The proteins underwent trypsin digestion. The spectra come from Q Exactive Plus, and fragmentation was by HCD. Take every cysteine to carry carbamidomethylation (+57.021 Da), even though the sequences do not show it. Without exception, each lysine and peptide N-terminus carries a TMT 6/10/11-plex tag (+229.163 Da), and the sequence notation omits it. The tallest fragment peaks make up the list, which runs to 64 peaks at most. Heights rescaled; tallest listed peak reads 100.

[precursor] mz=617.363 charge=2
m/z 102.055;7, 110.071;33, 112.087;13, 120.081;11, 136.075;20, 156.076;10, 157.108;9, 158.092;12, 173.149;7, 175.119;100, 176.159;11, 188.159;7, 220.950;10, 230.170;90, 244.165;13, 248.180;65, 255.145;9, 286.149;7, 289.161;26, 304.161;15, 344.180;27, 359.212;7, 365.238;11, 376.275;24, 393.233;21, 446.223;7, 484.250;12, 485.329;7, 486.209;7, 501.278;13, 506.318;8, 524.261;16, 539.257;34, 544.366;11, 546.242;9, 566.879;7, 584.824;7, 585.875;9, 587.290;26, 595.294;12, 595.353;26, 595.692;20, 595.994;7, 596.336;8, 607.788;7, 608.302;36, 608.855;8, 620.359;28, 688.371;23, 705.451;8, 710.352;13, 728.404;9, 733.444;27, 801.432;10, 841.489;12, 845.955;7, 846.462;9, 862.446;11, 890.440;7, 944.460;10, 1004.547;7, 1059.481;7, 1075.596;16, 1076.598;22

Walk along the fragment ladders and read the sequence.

From precursor m/z 617.363 and charge 2+, the neutral mass comes to 1232.711 Da.

Starting from water plus a proton (19.018), the y series reads from the C-terminus:
y1 175.119: +156.101 = R
y(n) 501.278: +326.159 = an unassigned stretch
y(n) 728.404: +227.126 = a gap (could be A + R, or L/I + N, or Q + V, in either order)
y(n) 841.489: +113.085 = L/I
Delta mass, final y ion to intact peptide (MH+): 392.23 = Y with the terminal +229.16

Reading from the N-terminal end, the b series starts at a proton (1.007):
b1 393.233: +392.226 = Y with the terminal +229.16
b2 506.318: +113.085 = L/I
b3 620.359: +114.041 = N
b4 733.444: +113.085 = L/I

So far the sequence reads YLNL(326.159 Da)R, with masses in place of the unread parts. Leu and Ile weigh the same, so both are written L.

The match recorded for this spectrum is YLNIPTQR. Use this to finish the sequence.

326.159 = PTQ (calculated 326.159)
Total: 1232.708 Da calculated, 1232.711 Da from the precursor.

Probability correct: 99%
Annotation:
immonium R-NH3 112.087
immonium Y 136.075
y1-H2O 157.108
y1-NH3 158.092
y1 175.119
whole tag 230.170
y2-NH3 286.149
a1 365.238
b1 393.233
y4-NH3 484.250
y4 501.278
b2 506.318
b3 620.359
a4 705.451
y6 728.404
b4 733.444
y7 841.489